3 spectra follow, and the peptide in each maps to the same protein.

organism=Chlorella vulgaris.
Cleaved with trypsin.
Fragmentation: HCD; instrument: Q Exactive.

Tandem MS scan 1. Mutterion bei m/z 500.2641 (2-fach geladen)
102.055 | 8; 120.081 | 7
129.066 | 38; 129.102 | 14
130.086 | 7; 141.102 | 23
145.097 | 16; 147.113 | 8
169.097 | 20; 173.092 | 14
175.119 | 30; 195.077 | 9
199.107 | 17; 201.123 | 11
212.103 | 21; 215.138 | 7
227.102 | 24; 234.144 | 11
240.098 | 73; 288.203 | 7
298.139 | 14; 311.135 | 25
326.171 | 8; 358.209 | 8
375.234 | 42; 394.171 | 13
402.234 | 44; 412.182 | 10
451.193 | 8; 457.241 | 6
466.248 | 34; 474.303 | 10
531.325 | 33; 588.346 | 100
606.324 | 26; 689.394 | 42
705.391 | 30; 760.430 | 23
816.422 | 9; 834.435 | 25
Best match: [-17.0265]-QQATGGVSLR [99%]
Fragment annotation: 175.12 y(1), 288.20 y(2), 375.23 y(3), 474.30 y(4), 531.33 y(5), 588.35 y(6), 689.39 y(7), 760.43 y(8), 240.10 b(2), 311.14 b(3), 412.18 b(4), 358.21 y(3)-NH3, 394.17 b(4)-H2O, 451.19 b(5)-H2O, 212.10 a(2), 145.10 internal AT-CO, 173.09 internal AT, 201.12 internal SL

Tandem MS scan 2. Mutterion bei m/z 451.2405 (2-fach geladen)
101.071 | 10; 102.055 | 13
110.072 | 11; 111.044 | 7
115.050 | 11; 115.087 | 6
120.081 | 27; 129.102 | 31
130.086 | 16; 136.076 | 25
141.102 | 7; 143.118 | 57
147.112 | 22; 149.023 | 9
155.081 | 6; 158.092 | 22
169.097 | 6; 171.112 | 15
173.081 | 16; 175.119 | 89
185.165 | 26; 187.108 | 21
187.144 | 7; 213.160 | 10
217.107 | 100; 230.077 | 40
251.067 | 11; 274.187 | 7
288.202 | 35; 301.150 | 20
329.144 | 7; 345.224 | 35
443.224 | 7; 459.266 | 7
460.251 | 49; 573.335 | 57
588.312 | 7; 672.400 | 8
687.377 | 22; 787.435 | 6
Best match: GGDVLDGLR [99%]
Fragment annotation: 175.12 y(1), 288.20 y(2), 345.22 y(3), 460.25 y(4), 573.34 y(5), 672.40 y(6), 787.44 y(7), 115.05 b(2), 230.08 b(3), 329.14 b(4), 158.09 y(1)-NH3, 443.22 y(4)-NH3, 301.15 a(4), 143.12 internal GL-CO, 171.11 internal GL, 185.17 internal VL-CO, 213.16 internal VL

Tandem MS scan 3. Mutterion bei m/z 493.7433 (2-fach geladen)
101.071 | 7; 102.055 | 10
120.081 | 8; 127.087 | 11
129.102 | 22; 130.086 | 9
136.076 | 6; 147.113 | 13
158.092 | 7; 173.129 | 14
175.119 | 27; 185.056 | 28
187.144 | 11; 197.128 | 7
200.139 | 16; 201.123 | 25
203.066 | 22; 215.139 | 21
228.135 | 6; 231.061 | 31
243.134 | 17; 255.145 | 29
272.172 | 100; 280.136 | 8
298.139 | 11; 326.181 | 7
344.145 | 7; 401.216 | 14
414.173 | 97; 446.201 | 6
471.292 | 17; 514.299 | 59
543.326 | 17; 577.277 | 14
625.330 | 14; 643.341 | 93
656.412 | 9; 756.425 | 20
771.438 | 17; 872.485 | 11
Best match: DDIELEPR [99%]
Fragment annotation: 175.12 y(1), 272.17 y(2), 401.22 y(3), 514.30 y(4), 643.34 y(5), 756.43 y(6), 231.06 b(2), 344.15 b(3), 158.09 y(1)-NH3, 255.15 y(2)-NH3, 625.33 y(5)-H2O, 203.07 a(2), 215.14 internal IE-CO, 243.13 internal IE, 102.06 E immonium

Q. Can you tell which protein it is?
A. Uncharacterized protein (D9Q98_006435, A0A9D4TKD1).

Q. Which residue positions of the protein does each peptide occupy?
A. QQATGGVSLR (16-25), GGDVLDGLR (44-52), DDIELEPR (143-150).

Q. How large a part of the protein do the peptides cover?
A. 27 of 228 residues covered (12%).